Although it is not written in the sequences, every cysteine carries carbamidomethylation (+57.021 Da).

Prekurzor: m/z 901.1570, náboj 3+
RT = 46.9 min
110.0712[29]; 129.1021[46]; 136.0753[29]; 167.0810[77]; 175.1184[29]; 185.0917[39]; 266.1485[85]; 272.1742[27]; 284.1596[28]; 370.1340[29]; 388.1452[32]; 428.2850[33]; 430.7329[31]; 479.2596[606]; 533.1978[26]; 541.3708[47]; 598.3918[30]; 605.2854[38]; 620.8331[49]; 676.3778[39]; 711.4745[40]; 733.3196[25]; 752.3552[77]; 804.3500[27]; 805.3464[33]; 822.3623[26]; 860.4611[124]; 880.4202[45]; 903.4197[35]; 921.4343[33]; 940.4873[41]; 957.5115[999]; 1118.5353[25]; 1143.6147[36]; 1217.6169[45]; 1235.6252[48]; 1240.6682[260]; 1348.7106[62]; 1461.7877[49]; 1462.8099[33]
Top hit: DGNTYTVAVKSVILPSVPPSPQYIR
How sure: 90%
Alternative assignments: none
Modified residues: none | Theoretical neutral mass: 2700.4487 Da | Error: +0.2 ppm | Backbone bonds with an ion: 11 of 24 | Order not fixed by the main ion series: D1-T4, Y5-A8, K10-V12, S16-V17, P19-S20, P21-I24
Labelled peaks:
175.1184,y1+
676.3778,y5+
860.4611,y7+
430.7329,y7++
957.5115,y8+
479.2596,y8++
1143.6147,y10+
1240.6682,y11+
620.8331,y11++
388.1452,b4+
822.3623,b8+
921.4343,b9+
1235.6252,b12+
1348.7106,b13+
1461.7877,b14+
940.4873,y8-NH3+
370.1340,b4-H2O+
533.1978,b5-H2O+
733.3196,b7-H2O+
804.3500,b8-H2O+
903.4197,b9-H2O+
1118.5353,b11-H2O+
1217.6169,b12-H2O+
167.0810,internal PS-H2O
185.0917,internal PS
266.1485,internal PSV-H2O
284.1596,internal PSV
428.2850,internal KSVI
136.0753,Y immonium

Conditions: This one is from Homo sapiens. For digestion, trypsin was used. Fragmentation: HCD.